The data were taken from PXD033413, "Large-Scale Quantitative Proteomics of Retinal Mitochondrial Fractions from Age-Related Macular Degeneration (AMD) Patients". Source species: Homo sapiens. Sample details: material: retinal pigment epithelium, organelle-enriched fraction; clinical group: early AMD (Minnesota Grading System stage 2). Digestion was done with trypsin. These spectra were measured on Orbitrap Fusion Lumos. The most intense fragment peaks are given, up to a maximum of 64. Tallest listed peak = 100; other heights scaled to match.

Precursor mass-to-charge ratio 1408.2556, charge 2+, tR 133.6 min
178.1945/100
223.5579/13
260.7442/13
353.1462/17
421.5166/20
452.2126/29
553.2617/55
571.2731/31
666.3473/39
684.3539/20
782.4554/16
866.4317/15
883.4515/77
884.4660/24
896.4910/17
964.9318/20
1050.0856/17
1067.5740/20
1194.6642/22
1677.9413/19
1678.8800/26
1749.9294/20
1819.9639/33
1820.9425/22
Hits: {"[Gln->pyro-Glu]-QTASVTLQAIAAQNAAVQAVNAHSNILK": "highly likely, 90%"}
PTMs: cyclisation to pyroglutamate on the N-terminus
Chemical formula: C121H203N37O40
Error: -0.8 ppm
Matched intensity: 63%
Backbone bonds with an ion: 10 of 27
Protein match: MICOS complex subunit MIC60 (IMMT, Q16891)
Protein positions: 230-257
Precursor neutral mass: 2814.497 Da
Order not shown by the fragments: Q1-T6, Q8-A9, A12-V17, A22-K28
Fragment annotation:
y7	782.4554
y8 +N	896.4910
y11 +QAV	1194.6642
y18	1819.9639
b6	571.2731
b7 +L	684.3539
b9 +QA	883.4515
b11 +IA	1067.5740
b18	1749.9294
b19 +A	1820.9425
b4-H2O	353.1462
b5-H2O	452.2126
b6-H2O	553.2617
b7-H2O	666.3473
b9-NH3	866.4317